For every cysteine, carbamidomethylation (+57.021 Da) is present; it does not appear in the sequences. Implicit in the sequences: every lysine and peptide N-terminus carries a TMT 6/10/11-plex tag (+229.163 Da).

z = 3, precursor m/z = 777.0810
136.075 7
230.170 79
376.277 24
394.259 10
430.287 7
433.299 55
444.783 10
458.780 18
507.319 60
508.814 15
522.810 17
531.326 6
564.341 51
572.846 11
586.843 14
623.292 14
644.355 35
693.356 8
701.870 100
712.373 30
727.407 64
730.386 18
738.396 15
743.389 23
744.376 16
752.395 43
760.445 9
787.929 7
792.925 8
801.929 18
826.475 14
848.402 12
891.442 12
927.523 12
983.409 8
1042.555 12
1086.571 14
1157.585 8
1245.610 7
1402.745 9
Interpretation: AKEEQQDDTVYMGK
Posterior probability: 99%
Could also be: none found
PTMs: only the fixed ones
Molecular formula: C92[13C]12H168N21[15N]3O33S
Theoretical neutral mass: 2328.2240 Da
Mass error: -1.2 ppm
Share of listed intensity explained: 70%
Bond coverage: 11 of 13
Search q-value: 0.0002
Residues the ladder does not order: A1-E3
What each peak is: y1 at 376.277, y2 at 433.299, y3 at 564.341, y4 at 727.407, y5 at 826.475, y6 at 927.523, y7 at 1042.555, y8 at 1157.585, b3++ at 394.259, b4++ at 458.780, b5++ at 522.810, b6++ at 586.843, b7++ at 644.355, b8 at 1402.745, b8++ at 701.870, b9++ at 752.395, b10++ at 801.929, b8-NH3++ at 693.356, b9-H2O++ at 743.389, b10-H2O++ at 792.925, immonium Y at 136.075, intact tag at 230.170

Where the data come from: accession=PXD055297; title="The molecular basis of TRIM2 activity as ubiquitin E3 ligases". The study's record names Homo sapiens and Mus musculus. Experimental condition: method: TMT isobaric labelling, high pH reversed-phase fractionation, nanoLC-MS/MS DDA; fraction: fraction 10. The proteins had been digested by trypsin. Fragmented by HCD.